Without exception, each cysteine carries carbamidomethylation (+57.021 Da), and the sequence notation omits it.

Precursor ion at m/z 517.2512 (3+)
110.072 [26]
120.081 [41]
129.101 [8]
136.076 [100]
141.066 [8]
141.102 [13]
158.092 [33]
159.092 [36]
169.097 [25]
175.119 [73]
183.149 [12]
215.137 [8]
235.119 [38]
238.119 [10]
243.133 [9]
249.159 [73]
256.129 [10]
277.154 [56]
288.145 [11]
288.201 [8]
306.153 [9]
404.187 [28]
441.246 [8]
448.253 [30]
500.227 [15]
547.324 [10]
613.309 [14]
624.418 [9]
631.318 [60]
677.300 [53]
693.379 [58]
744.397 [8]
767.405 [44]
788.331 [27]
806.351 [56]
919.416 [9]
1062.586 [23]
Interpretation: HPAPDILESWNDR (confidence 99%)
Formula: C68H100N20O22 | Calculated mass: 1548.7321 Da | Precursor mass error: -0.2 ppm | Share of listed intensity explained: 52% | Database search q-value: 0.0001 | Neutral mass: 1548.732 Da
Assigned peaks:
110.072 [26] = immonium H
120.081 [41] = unassigned
129.101 [8] = unassigned
136.076 [100] = unassigned
141.066 [8] = unassigned
141.102 [13] = int. PA-CO
158.092 [33] = y(1)-NH3+
159.092 [36] = immonium W
169.097 [25] = int. PA
175.119 [73] = y(1)+
183.149 [12] = unassigned
215.137 [8] = int. LE-CO
235.119 [38] = b(2)+
238.119 [10] = unassigned
243.133 [9] = int. LE
249.159 [73] = unassigned
256.129 [10] = unassigned
277.154 [56] = unassigned
288.145 [11] = b(3)-H2O+
288.201 [8] = unassigned
306.153 [9] = b(3)+
404.187 [28] = y(3)+
441.246 [8] = unassigned
448.253 [30] = unassigned
500.227 [15] = b(5)-H2O+
547.324 [10] = unassigned
613.309 [14] = b(6)-H2O+
624.418 [9] = unassigned
631.318 [60] = b(6)+
677.300 [53] = y(5)+
693.379 [58] = unassigned
744.397 [8] = b(7)+
767.405 [44] = unassigned
788.331 [27] = y(6)-H2O+
806.351 [56] = y(6)+
919.416 [9] = y(7)+
1062.586 [23] = unassigned

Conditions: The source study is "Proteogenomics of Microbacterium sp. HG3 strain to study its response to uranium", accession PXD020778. Species: Microbacterium sp. Experimental condition: strain: HG3. Proteins were digested with trypsin. Measurements were performed with Q Exactive HF as the instrument.